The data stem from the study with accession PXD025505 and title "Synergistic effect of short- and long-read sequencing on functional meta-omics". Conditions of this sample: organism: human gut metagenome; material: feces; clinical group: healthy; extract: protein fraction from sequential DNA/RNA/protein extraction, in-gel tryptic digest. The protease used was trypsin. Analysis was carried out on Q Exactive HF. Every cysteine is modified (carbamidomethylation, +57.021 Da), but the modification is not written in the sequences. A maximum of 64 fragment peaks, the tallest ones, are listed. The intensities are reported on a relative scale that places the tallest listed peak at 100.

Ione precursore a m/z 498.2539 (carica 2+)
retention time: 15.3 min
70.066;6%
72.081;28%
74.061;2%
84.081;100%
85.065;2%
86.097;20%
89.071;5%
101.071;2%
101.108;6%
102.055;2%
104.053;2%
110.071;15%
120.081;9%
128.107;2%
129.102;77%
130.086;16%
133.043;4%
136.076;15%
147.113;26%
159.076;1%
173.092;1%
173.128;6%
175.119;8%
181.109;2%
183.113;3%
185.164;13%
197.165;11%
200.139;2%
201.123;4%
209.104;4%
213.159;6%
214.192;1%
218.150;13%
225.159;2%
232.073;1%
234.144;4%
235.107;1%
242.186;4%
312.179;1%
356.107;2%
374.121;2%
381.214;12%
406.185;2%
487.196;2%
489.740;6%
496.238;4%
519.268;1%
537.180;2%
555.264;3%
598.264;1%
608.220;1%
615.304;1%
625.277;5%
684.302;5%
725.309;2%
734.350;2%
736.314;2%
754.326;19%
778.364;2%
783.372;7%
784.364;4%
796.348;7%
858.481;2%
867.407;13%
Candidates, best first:
- KIEEDYAK, 0.99
PTMs: none
Molecular formula: C44H70N10O16
Calculated monoisotopic mass: 994.4971 Da
Intensity explained: 67%
Bond coverage: 7 of 7
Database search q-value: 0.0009
Stretches of unproven order: none
Explained peaks: 84.081 immonium K-NH3; 86.097 immonium L/I; 101.108 a1; 102.055 immonium E; 129.102 y1-H2O; 130.086 y1-NH3; 136.076 immonium Y; 147.113 y1; 200.139 y2-H2O; 201.123 y2-NH3; 214.192 a2; 218.150 y2; 225.159 b2-NH3; 242.186 b2; 356.107 int EED-H2O; 374.121 int EED; 381.214 y3; 489.740 p-NH3(2+); 496.238 y4; 537.180 int EEDY; 598.264 b5-NH3; 615.304 b5; 625.277 y5; 736.314 y6-H2O; 754.326 y6; 778.364 b6; 867.407 y7